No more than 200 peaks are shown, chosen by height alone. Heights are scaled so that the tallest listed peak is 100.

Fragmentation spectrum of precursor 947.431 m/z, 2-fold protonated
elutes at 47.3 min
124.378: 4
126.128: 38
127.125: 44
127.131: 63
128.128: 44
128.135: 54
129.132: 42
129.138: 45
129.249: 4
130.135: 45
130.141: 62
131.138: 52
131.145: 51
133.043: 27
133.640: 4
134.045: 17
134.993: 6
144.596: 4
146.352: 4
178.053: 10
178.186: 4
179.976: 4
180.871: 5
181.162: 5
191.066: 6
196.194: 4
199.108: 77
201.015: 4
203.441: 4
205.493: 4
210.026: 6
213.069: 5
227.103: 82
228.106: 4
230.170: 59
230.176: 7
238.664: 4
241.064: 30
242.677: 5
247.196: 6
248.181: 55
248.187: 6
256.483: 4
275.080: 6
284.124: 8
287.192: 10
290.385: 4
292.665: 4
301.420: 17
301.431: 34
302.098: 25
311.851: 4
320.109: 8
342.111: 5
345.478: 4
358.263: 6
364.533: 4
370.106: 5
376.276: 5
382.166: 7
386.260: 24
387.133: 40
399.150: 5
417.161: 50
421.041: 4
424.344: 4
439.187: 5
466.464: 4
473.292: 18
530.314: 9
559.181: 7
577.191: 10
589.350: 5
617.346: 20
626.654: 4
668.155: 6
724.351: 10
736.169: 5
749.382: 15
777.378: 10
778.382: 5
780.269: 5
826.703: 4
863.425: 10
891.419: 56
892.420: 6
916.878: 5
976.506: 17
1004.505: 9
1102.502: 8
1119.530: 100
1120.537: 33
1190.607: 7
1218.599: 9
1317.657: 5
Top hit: [TMT6plex]-GVSGSC[Carbamidomethyl]NIDVVC[Carbamidomethyl]PEGD - firm
Modifications: a TMT 6/10/11-plex tag on the N-terminus, carbamidomethylation on C6 and carbamidomethylation on C12 | Molecular formula: C73[13C]4H125N20[15N]O30S2 | Explained intensity: 69% | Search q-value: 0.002 | From protein: Protease 1 (P15636) | Position in protein: 206-221 | Cleavage: one end was not made by the enzyme | Order not fixed by the main ion series: G15-D16
Peak annotations:
- b9, 1119.530
- tag reporter, 127.131
- tag reporter, 130.141
- tag ion, 230.170
- b7, 891.419
- tag reporter, 128.135
- tag reporter, 131.138
- tag reporter, 131.145
- y4, 417.161
- tag reporter, 129.138
- tag reporter, 130.135
- tag reporter, 127.125
- tag reporter, 128.128
- tag reporter, 129.132
- C[Carbamidomethyl]PE internal, 387.133
- tag reporter, 126.128
- b9 M+1, 1120.537
- immonium C(cam), 133.043
- y3-H2O, 302.098
- b2, 386.260
- b5, 617.346
- b3, 473.292
- a8, 976.506
- a6, 749.382
- b6, 777.378
- y5, 577.191
- a7, 863.425
- b1, 287.192
- b8, 1004.505
- b10, 1218.599
- b4, 530.314
- y3, 320.109
- b9-NH3, 1102.502
- PEG internal, 284.124
- y5-H2O, 559.181
- a10, 1190.607
- a2, 358.263
- b7 M+1, 892.420
- y2, 191.066
- a5, 589.350
- y4-H2O, 399.150
- b11, 1317.657
- b6 M+1, 778.382

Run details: Sample species: Mus musculus. Recorded for this sample: run type: fraction series; material: hippocampus; time: 12 months of age; extract: RIPA-insoluble fraction (8 M urea, 2% SDS); tmt mix: wild type and N40K transgenic; fraction: 28. Proteins were digested with trypsin. For these measurements the instrument was Q Exactive HF and fragmentation was done by HCD.